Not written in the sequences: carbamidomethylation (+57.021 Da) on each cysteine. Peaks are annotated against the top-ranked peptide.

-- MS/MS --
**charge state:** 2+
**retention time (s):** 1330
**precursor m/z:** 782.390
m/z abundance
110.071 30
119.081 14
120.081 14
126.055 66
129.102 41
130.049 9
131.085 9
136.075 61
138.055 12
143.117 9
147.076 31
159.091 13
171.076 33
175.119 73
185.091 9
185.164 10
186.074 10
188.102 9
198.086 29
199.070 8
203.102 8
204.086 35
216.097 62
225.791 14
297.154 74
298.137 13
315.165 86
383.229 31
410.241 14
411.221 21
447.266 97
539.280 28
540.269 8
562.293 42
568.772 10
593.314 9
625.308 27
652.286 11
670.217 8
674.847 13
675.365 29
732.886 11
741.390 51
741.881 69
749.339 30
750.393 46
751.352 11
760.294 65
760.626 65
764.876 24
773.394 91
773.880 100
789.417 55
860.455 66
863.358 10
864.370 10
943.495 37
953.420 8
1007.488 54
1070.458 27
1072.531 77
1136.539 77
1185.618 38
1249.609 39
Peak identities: 175.119 [y(1)], 188.102 [a(2)], 198.086 [b(2)-H2O], 199.070 [b(2)-NH3], 216.097 [b(2)], 297.154 [b(3)-H2O], 298.137 [b(3)-NH3], 315.165 [b(3)], 410.241 [b(4)-H2O], 411.221 [b(4)-NH3], 447.266 [y(4)], 539.280 [b(5)-H2O], 540.269 [b(5)-NH3], 562.293 [y(5)], 568.772 [y(10)^2], 593.314 [y(11)-CH4SO^2], 625.308 [y(11)^2], 674.847 [y(12)^2], 675.365 [y(6)], 750.393 [parent-CH4SO^2], 773.394 [parent-H2O^2], 773.880 [parent-NH3^2], 789.417 [y(7)], 860.455 [y(8)], 943.495 [y(9)-CH4SO], 1007.488 [y(9)], 1072.531 [y(10)-CH4SO], 1136.539 [y(10)], 1185.618 [y(11)-CH4SO], 1249.609 [y(11)]
Rank 1: QSVIEM(ox)ANLDGSKR (confidence 99%)
PTMs: oxidation on M6 | Theoretical neutral mass: 1562.7723 Da | Explained intensity: 61% | Protein: Pro-epidermal growth factor (EGF, P01133) | Order taken from the database: Q1-S2, G11-K13

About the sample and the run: Material from Homo sapiens was analysed. Conditions of this sample: material: urine; clinical group: healthy; extract: protein fraction (ultrafiltration retentate, digested); fraction: fraction 6; method: LC-MS/MS, Q Exactive. How were the ions fragmented? By HCD.